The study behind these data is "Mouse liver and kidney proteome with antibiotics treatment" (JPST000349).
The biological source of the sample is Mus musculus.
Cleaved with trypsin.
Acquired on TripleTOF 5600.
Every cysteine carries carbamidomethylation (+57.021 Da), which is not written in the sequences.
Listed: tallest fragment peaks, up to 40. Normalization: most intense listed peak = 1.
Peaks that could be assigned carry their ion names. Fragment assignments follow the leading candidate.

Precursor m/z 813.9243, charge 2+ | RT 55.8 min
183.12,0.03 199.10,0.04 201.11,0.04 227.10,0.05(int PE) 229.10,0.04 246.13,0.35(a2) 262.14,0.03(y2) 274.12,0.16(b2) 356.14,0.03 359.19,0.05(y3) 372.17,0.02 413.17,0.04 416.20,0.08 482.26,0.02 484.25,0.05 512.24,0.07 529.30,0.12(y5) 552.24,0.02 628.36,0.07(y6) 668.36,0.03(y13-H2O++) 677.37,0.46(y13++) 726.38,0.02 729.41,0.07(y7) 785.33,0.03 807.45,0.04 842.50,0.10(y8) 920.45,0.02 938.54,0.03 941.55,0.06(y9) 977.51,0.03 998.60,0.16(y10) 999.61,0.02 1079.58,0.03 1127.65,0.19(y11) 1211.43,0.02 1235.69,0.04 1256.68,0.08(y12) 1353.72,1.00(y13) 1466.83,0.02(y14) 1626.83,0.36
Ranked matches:
1) CIPEEGVLTVLGPDK (prob. 99%)
Molecular formula: C71H119N17O24S | Monoisotopic mass: 1625.8335 Da | Precursor mass error: +0.4 ppm | Backbone bonds with an ion: 12 of 14 | Species: Mus musculus | Observed mass: 1625.834 Da | Order not fixed by the main ion series: L11-G12, D14-K15